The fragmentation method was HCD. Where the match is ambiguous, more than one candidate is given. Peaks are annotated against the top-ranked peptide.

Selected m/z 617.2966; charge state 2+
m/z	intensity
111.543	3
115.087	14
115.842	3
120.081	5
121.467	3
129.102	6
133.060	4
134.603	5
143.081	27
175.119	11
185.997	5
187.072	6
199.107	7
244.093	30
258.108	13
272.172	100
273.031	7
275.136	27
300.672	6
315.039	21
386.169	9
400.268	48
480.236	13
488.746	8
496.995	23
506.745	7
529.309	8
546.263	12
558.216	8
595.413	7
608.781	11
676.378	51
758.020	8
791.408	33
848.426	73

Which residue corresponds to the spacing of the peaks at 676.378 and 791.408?
The observed gap, 115.030, agrees with the residue mass of aspartate (D), 115.027.

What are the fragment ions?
{"y1 +R": 175.119, "y2 +P": 272.172, "y3 +K": 400.268, "y4 +E": 529.309, "y5 +F": 676.378, "y6 +D": 791.408, "y7 +G": 848.426, "y8^2 +Q": 488.746, "y9^2 +D": 546.263, "b2 +AA": 143.081, "b3 +D": 258.108, "b4 +Q": 386.169, "b6 +GD": 558.216, "y8-NH3^2": 480.236, "a2": 115.087, "prec-NH3^2": 608.781, "int. AD": 187.072, "int. DQ": 244.093, "imm(F)": 120.081}

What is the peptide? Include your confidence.
AADQGDFEKPR (near certain, 99%)

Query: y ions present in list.
y1, y2, y3, y4, y5, y6, y7, y8 and y9.

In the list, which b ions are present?
b2, b3, b4 and b6.

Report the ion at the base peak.
m/z 272.172 is labelled y2, which refers to the last 2 residues (PR), charge 1+.